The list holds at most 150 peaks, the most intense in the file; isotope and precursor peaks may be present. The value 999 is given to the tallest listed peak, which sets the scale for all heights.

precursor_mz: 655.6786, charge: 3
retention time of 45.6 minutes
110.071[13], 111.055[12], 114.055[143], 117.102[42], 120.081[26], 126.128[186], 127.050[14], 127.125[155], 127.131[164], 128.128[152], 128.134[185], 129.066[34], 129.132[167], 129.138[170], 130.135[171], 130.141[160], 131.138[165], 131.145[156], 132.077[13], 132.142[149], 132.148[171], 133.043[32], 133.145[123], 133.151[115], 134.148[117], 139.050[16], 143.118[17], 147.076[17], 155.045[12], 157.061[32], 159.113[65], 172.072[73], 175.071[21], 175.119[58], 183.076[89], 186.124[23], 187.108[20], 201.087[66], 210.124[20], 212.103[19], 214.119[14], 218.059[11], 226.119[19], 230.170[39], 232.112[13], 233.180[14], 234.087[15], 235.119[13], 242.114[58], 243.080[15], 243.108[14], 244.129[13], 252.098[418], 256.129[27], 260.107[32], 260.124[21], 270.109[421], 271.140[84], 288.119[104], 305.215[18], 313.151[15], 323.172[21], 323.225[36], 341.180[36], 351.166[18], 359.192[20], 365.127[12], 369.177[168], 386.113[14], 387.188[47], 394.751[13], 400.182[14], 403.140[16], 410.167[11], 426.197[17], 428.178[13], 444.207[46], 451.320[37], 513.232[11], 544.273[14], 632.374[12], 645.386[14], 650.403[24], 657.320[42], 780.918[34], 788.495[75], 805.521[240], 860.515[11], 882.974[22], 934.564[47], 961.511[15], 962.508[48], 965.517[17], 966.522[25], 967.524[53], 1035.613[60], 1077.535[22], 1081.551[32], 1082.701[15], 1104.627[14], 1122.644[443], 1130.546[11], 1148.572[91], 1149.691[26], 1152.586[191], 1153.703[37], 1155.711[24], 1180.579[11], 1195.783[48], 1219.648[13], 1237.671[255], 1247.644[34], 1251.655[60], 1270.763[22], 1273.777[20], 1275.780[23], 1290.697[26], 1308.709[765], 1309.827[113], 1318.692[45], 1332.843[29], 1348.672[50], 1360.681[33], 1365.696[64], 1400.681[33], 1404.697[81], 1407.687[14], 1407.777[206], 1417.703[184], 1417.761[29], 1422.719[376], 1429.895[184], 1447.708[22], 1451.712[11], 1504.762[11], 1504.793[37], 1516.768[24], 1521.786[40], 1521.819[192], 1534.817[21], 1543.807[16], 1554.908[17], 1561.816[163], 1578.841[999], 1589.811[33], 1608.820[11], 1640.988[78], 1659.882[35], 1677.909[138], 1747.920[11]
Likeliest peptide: [Acetyl]-ASSVGNVADSTEPTK[TMTpro]R
Match probability: 99%
Matched intensity: 68%
Bonds covered: 13 of 15
Source protein: UDP-N-acetylglucosamine--peptide N-acetylglucosaminyltransferase 110 kDa subunit (Ogt, A6IQC5)
Protein positions: 2-17
Peaks accounted for: b1 = 114.055 | tag reporter = 126.128 | tag reporter = 127.125 | tag reporter = 127.131 | tag reporter = 128.128 | tag reporter = 128.134 | tag reporter = 129.132 | tag reporter = 129.138 | tag reporter = 130.135 | tag reporter = 130.141 | tag reporter = 131.138 | tag reporter = 131.145 | tag reporter = 132.142 | tag reporter = 132.148 | tag reporter = 133.145 | tag reporter = 133.151 | tag reporter = 134.148 | int SS-CO = 147.076 | int SS-H2O = 157.061 | int SV-CO = 159.113 | int GN = 172.072 | int SS = 175.071 | y1 = 175.119 | b2-H2O = 183.076 | int NV-CO = 186.124 | int SV = 187.108 | b2 = 201.087 | int NV = 214.119 | int SVG-H2O = 226.119 | int SVG = 244.129 | a3 = 260.124 | b3-H2O = 270.109 | int VGN = 271.140 | b3 = 288.119 | whole tag = 305.215 | a4 = 359.192 | b4-H2O = 369.177 | b4 = 387.188 | y4-NH3^2 = 394.751 | int NVAD = 400.182 | b5-H2O = 426.197 | b5 = 444.207 | b7 = 657.320 | y12-H2O^2 = 780.918 | y4-NH3 = 788.495 | y4 = 805.521 | y14^2 = 882.974 | y5 = 934.564 | y6 = 1035.613 | y7-H2O = 1104.627 | y7 = 1122.644 | y8 = 1237.671 | y9-H2O = 1290.697 | y9 = 1308.709 | y10 = 1407.777 | y11-NH3 = 1504.793 | y11 = 1521.819 | y12-NH3 = 1561.816 | y12 = 1578.841 | y13 = 1677.909 | y14-NH3 = 1747.920

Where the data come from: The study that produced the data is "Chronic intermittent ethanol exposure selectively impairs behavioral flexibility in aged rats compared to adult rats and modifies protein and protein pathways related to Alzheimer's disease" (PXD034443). The sample is from Rattus norvegicus. The sample: material: hippocampus; time: young adult (8 weeks old at start); tmt mix: ethanol gavage and water gavage rats; fraction: 10. Digestion was done with trypsin. Instrument = Q Exactive HF.